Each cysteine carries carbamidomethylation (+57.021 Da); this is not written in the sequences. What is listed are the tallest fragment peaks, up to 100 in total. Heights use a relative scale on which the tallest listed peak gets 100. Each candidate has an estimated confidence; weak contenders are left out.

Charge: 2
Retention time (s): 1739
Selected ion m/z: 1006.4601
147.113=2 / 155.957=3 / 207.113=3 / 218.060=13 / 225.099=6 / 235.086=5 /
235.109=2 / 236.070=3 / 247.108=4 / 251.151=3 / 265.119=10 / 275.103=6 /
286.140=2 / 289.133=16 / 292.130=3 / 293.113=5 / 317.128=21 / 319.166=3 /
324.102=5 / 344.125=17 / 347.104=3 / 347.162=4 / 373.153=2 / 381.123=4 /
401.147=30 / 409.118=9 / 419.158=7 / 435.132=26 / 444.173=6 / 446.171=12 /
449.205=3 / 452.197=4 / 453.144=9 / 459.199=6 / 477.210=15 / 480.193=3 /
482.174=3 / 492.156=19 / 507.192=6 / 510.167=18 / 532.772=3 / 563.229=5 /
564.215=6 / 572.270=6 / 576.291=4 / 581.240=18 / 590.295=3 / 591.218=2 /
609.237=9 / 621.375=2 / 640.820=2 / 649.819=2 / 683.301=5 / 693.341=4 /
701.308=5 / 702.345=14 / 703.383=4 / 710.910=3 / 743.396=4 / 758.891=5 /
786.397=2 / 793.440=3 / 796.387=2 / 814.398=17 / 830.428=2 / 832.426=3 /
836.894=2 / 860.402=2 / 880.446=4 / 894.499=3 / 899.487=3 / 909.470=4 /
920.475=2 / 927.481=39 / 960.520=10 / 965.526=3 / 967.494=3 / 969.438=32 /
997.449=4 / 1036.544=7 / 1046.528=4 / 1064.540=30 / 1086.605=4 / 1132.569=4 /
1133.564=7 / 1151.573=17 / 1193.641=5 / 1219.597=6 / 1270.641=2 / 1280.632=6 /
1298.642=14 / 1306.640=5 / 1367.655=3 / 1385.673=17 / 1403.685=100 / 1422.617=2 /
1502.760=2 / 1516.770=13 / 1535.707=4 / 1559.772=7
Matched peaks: y4 477.210 | y5 +L 590.295 | y6 +L 703.383 | y7 +E 832.426 | y8 +K 960.520 | y10 +GD 1132.569 | y11 +S 1219.597 | y12 +S 1306.640 | y13 +P 1403.685 | y13²⁺ 702.345 | y14 +V 1502.760 | y15 +G 1559.772 | y16²⁺ +C 860.402 | b2 +EY 293.113 | b3 +C 453.144 | b4 +G 510.167 | b5 +V 609.237 | b13 1422.617 | b14 +L 1535.707 | b15²⁺ +H 836.894 | y2-H2O 235.109 | y4-H2O 459.199 | y13-H2O 1385.673 | y13-H2O²⁺ 693.341 | b2-H2O 275.103 | b3-H2O 435.132 | b4-H2O 492.156 | b5-H2O 591.218 | a2 265.119 | a4 482.174 | a5 581.240 | p-H2O²⁺ 997.449 | int(CG) 218.060 | int(HS) 225.099 | int(LH) 251.151 | int(CGV) 317.128 | int(YC) 324.102 | int(YCG) 381.123 | int(PSSGD) 444.173 | int(YCGV) 480.193 | int(PSSGDK) 572.270
Top candidate: EYCGVPSSGDKELLHSFS (secure, 99%)
Modified residues: only the fixed ones
Elemental formula: C87H130N22O31S
Mass error: +3.1 ppm
Matched intensity: 49%
Neutral mass: 2010.906 Da

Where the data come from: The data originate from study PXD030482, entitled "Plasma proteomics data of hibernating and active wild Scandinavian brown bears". Sample origin: Ursus arctos arctos. Recorded for this sample: material: blood plasma (EDTA); extract: 50K MWCO filter permeate. Cleavage enzyme: trypsin. Which instrument and fragmentation? Q Exactive HF and HCD.